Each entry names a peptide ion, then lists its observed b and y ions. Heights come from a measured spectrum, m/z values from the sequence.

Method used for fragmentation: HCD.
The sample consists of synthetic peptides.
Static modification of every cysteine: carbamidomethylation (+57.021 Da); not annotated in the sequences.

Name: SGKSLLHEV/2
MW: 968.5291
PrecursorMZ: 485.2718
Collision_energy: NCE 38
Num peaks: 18
118.086 13 y1
145.061 15 b2
247.129 5 y2
273.156 17 b3
360.188 21 b4
362.211 28 b7++
384.188 100 y3
413.245 6 y7++
426.732 9 b8++
441.756 3 y8++
473.272 28 b5
497.272 17 y4
586.356 66 b6
610.356 8 y5
697.388 29 y6
723.415 11 b7
825.483 3 y7
882.504 1 y8

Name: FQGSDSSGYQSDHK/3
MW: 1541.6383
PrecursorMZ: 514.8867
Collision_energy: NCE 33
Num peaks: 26
147.113 16 y1
200.103 4 y3++
243.619 2 y4++
276.134 58 b2
284.172 59 y2
307.648 4 y5++
333.156 5 b3
389.180 11 y6++
399.199 12 y3
417.691 17 y7++
461.207 23 y8++
486.231 49 y4
504.723 36 y9++
535.215 7 b5
562.236 24 y10++
605.752 17 y11++
614.289 49 y5
622.247 3 b6
634.263 100 y12++
698.292 7 y13++
766.300 6 b8
777.353 27 y6
834.374 52 y7
921.406 39 y8
1008.438 20 y9
1123.465 8 y10

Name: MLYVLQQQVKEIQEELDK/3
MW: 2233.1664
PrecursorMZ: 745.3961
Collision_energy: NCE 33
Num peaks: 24
147.113 28 y1
245.132 100 b2
262.140 41 y2
375.224 23 y3
408.195 40 b3
504.266 19 y4
507.264 8 b4
566.298 5 y9++
633.309 18 y5
743.891 14 y12++
761.368 17 y6
807.920 21 y13++
864.462 93 y14++
874.452 26 y7
913.997 51 y15++
987.024 9 b16++
995.528 92 y16++
1003.494 20 y8
1052.070 11 y17++
1131.589 26 y9
1230.658 18 y10
1231.687 9 b10
1358.716 5 y11
1486.775 4 y12

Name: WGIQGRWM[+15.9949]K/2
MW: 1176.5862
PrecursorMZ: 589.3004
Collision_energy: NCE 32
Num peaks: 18
147.113 31 y1
244.108 100 b2
294.148 7 y2
357.192 19 b3
411.208 13 y6++
467.750 27 y7++
480.228 5 y3
485.251 5 b4
496.261 33 y8++
516.248 5 b8++
636.329 5 y4
693.350 52 y5
698.373 10 b6
821.409 59 y6
884.453 6 b7
934.493 17 y7
991.514 54 y8
1031.488 9 b8

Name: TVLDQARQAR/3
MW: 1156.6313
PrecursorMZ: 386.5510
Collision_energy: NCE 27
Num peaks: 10
175.119 3 y1
201.123 7 b2
246.156 1 y2
265.662 1 y4++
301.180 1 y5++
365.209 19 y6++
374.215 1 y3
422.723 10 y7++
479.265 100 y8++
528.799 11 y9++

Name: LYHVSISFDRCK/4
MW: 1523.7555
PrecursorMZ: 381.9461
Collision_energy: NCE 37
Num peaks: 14
147.113 19 y1
232.126 8 y3++
289.639 6 y4++
307.143 16 y2
363.174 13 y5++
406.690 28 y6++
416.877 18 y10+++
463.245 50 y3
506.748 6 y8++
578.271 59 y4
725.340 42 y5
812.372 100 y6
925.456 11 y7
1012.488 20 y8

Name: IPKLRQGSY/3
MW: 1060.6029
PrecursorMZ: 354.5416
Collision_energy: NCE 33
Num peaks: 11
182.081 48 y1
211.144 2 b2
269.113 9 y2
326.135 6 y3
339.239 5 b3
426.240 14 y7++
454.193 2 y4
474.767 34 y8++
610.294 22 y5
723.378 100 y6
851.473 70 y7

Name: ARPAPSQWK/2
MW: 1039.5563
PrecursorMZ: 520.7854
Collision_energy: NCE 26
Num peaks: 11
147.113 42 y1
228.146 37 b2
333.192 47 y2
396.235 19 b4
407.216 12 y7++
447.733 10 b8++
580.320 12 b6
645.336 14 y5
708.379 100 b7
813.425 66 y7
894.458 54 b8

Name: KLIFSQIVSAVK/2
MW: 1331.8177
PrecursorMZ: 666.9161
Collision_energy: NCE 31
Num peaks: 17
147.113 74 y1
242.186 37 b2
246.181 19 y2
317.218 9 y3
355.270 37 b3
404.250 39 y4
502.339 20 b4
503.319 14 y5
508.811 11 b9++
616.403 10 y6
744.461 12 y7
831.493 66 y8
978.562 100 y9
1087.651 22 b10
1091.646 97 y10
1186.719 14 b11
1204.730 40 y11